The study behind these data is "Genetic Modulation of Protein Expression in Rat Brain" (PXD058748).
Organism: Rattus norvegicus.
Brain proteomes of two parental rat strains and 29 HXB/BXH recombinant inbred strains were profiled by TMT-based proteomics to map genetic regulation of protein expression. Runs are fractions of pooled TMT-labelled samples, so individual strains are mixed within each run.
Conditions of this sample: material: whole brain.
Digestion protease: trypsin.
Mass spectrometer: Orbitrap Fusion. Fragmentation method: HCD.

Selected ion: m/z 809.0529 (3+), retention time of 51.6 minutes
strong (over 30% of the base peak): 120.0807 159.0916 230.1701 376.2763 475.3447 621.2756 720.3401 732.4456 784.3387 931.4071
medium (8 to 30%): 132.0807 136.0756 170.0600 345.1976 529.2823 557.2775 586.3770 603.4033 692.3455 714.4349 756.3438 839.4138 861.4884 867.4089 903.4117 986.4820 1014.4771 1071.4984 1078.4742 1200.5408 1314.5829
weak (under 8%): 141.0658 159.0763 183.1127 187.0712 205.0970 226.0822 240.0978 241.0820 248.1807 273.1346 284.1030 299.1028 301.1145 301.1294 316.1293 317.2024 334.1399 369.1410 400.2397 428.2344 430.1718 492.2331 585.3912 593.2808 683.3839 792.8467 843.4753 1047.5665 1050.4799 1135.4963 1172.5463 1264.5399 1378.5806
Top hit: [+229.1629]-DM[+15.9949]EYFFGENWEEQVK[+229.1629]
Estimated confidence: 0.99
Mods: a TMT 6/10/11-plex tag on the N-terminus, oxidation on M2 and a TMT 6/10/11-plex tag on K15; Elemental formula: C105[13C]8H159N21[15N]2O34S; Error: +0.8 ppm; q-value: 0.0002; Protein: Heme oxygenase 2 (Hmox2, P23711); Protein positions: 111-125; Organism: Rattus norvegicus; Measured neutral mass: 2424.137 Da; Stretches of unproven order: none
Fragment matches: 120.0807 = immonium F; 136.0756 = immonium Y; 159.0763 = internal-GE-CO; 159.0916 = immonium W; 187.0712 = internal-GE; 205.0970 = internal-FG; 230.1701 = whole tag; 273.1346 = internal-NW-CO; 301.1145 = internal-GEN; 301.1294 = internal-NW; 316.1293 = internal-WE; 317.2024 = a1; 334.1399 = internal-FGE; 345.1976 = b1; 376.2763 = y1; 428.2344 = b2-CH4SO; 430.1718 = internal-ENW; 475.3447 = y2; 492.2331 = b2; 557.2775 = b3-CH4SO; 585.3912 = y3-H2O; 586.3770 = y3-NH3; 593.2808 = a3; 603.4033 = y3; 621.2756 = b3; 714.4349 = y4-H2O; 720.3401 = b4-CH4SO; 732.4456 = y4; 756.3438 = a4; 784.3387 = b4; 843.4753 = y5-H2O; 861.4884 = y5; 867.4089 = b5-CH4SO; 903.4117 = a5; 931.4071 = b5; 1014.4771 = b6-CH4SO; 1047.5665 = y6; 1050.4799 = a6; 1071.4984 = b7-CH4SO; 1078.4742 = b6; 1135.4963 = b7; 1200.5408 = b8-CH4SO; 1264.5399 = b8; 1314.5829 = b9-CH4SO; 1378.5806 = b9